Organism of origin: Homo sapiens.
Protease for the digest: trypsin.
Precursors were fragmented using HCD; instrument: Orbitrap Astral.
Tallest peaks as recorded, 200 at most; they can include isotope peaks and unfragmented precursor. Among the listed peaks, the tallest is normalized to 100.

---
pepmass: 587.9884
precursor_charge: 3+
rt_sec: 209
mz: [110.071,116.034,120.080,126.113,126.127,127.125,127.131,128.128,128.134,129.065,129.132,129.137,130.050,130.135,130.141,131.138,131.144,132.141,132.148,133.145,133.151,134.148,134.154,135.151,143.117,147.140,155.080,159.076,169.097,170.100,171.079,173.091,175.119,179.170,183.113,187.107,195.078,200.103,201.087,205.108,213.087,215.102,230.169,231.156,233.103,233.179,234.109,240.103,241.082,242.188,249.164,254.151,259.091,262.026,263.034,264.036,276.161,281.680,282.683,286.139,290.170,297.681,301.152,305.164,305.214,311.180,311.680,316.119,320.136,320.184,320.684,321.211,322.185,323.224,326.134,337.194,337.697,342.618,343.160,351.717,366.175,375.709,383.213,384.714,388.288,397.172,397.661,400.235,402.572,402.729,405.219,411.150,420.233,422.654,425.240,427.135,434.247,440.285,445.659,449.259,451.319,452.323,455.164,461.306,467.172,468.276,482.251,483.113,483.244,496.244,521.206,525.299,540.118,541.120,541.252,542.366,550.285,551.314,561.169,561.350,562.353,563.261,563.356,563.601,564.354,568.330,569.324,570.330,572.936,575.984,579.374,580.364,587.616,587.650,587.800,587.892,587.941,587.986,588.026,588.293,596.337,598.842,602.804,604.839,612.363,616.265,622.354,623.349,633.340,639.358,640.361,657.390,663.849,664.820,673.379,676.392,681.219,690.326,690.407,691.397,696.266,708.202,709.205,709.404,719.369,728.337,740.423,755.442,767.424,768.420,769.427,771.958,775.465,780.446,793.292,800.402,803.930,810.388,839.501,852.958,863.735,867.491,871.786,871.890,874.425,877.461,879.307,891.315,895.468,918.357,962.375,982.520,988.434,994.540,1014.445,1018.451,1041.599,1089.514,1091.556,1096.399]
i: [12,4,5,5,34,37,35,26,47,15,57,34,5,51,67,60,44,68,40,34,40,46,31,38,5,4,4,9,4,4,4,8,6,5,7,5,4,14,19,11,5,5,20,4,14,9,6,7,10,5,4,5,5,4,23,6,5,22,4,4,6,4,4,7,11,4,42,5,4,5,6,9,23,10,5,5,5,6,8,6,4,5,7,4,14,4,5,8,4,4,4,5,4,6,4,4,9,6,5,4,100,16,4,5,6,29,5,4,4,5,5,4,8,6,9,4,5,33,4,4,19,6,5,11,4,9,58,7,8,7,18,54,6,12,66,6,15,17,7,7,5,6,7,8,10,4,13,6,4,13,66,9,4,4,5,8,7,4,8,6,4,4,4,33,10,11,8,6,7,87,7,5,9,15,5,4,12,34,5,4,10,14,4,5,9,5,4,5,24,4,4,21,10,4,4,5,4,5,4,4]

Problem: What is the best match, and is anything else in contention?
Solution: (tmtpro)-YTAQVDAEEK(tmtpro) (confident)

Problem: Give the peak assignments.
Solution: y1 = 451.32; b4 = 768.42; tag reporter = 132.14; tag reporter = 130.14; b3 = 640.36; tag reporter = 131.14; b2 = 569.32; tag reporter = 129.13; y2 = 580.36; tag reporter = 130.14; tag reporter = 128.13; tag reporter = 134.15; tag reporter = 131.14; tag reporter = 133.15; tag reporter = 132.15; tag reporter = 135.15; tag reporter = 127.13; tag reporter = 127.13; tag reporter = 129.14; tag reporter = 126.13; tag reporter = 133.15; b2-H2O = 551.31; y3 = 709.40; tag reporter = 134.15; b1 = 468.28; tag reporter = 128.13; y5 = 895.47; y2-H2O²⁺ = 281.68; b6 = 982.52; int(AE) = 201.09; y2-H2O = 562.35; precursor³⁺ = 587.99; y1 iso1 = 452.32; y4 = 780.45; b5 = 867.49; int(AQ) = 200.10; b3-H2O = 622.35; tag ion = 305.21; a3 = 612.36; int(EE-H2O) = 241.08; a4 = 740.42; int(TA) = 173.09; int(QVD) = 343.16; b2 iso1 = 570.33; b4 iso1 = 769.43; a1 = 440.29; y3-H2O = 691.40; int(VD) = 215.10; y2-H2O iso1 = 563.36; int(VD-CO) = 187.11; y5-H2O = 877.46; int(EE) = 259.09; y6 = 994.54; int(TAQ) = 301.15; int(VDA) = 286.14; int(TA-H2O) = 155.08

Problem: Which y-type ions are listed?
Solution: y1, y2, y3, y4, y5 and y6.

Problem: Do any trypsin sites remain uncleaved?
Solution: Zero.

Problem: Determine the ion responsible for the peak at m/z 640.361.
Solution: At m/z 640.361: b3, corresponding to the first 3 residues (YTA), charge 1+.

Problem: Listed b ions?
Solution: b1, b2, b3, b4, b5 and b6.